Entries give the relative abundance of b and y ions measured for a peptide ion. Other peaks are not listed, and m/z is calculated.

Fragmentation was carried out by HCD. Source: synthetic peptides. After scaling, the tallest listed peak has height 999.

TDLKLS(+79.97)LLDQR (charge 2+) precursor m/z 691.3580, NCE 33
175.12 (100) y1
217.08 (230) b2
303.18 (999) y2
330.17 (110) b3
418.20 (80) y3
526.78 (70) y8²⁺
531.29 (120) y4
571.34 (110) b5
583.32 (90) y9²⁺
644.37 (180) y5
811.37 (130) y6

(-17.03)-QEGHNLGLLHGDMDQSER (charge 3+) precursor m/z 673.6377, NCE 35
175.12 (270) y1
241.08 (30) b2
304.16 (30) y2
331.65 (10) b6²⁺
360.16 (20) b7²⁺
391.19 (60) y3
435.16 (290) b4
519.25 (480) y4
537.72 (799) y9²⁺
541.77 (70) b10²⁺
549.21 (549) b5
570.28 (30) b11²⁺
594.26 (80) y10²⁺
627.80 (100) b12²⁺
634.28 (210) y5
650.80 (10) y11²⁺
662.29 (290) b6
679.31 (110) y12²⁺
693.32 (10) b13²⁺
719.31 (569) b7
735.85 (60) y13²⁺
750.83 (40) b14²⁺
765.32 (320) y6
792.88 (80) y14²⁺
832.39 (430) b8
880.35 (180) y7
937.37 (999) y8
945.48 (170) b9
1074.43 (270) y9
1187.51 (50) y10
1357.62 (20) y12

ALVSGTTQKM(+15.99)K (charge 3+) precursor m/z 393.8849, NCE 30
147.11 (140) y1
185.13 (420) b2
284.20 (20) b3
294.15 (110) y2
326.18 (40) y5²⁺
376.70 (100) y6²⁺
405.21 (250) y7²⁺
422.24 (90) y3
448.73 (999) y8²⁺
498.26 (440) y9²⁺
517.27 (20) b10²⁺
550.30 (70) y4
554.81 (30) y10²⁺
651.35 (140) y5
752.40 (50) y6
809.42 (170) y7
896.45 (220) y8

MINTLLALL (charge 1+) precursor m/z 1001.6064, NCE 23
245.13 (10) b2
359.17 (40) b3
429.31 (20) y4
460.22 (160) b4
573.31 (420) b5
686.39 (390) b6
757.43 (999) b7
870.51 (549) b8

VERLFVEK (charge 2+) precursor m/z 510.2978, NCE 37
147.11 (509) y1
229.12 (70) b2
276.16 (150) y2
323.19 (40) b5²⁺
375.22 (50) y3
385.22 (220) b3
396.24 (30) y6²⁺
437.25 (10) b7²⁺
460.76 (20) y7²⁺
498.30 (150) b4
522.29 (30) y4
635.38 (30) y5
645.37 (999) b5
744.44 (599) b6
791.48 (40) y6
873.48 (440) b7
920.52 (90) y7

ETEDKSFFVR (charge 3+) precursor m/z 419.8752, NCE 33
175.12 (529) y1
211.13 (40) y3²⁺
231.10 (50) b2
274.19 (490) y2
284.67 (10) y4²⁺
392.23 (70) y6²⁺
421.26 (999) y3
449.74 (70) y7²⁺
514.26 (50) y8²⁺
564.79 (20) y9²⁺
568.32 (460) y4
655.36 (799) y5
783.45 (90) y6
898.48 (70) y7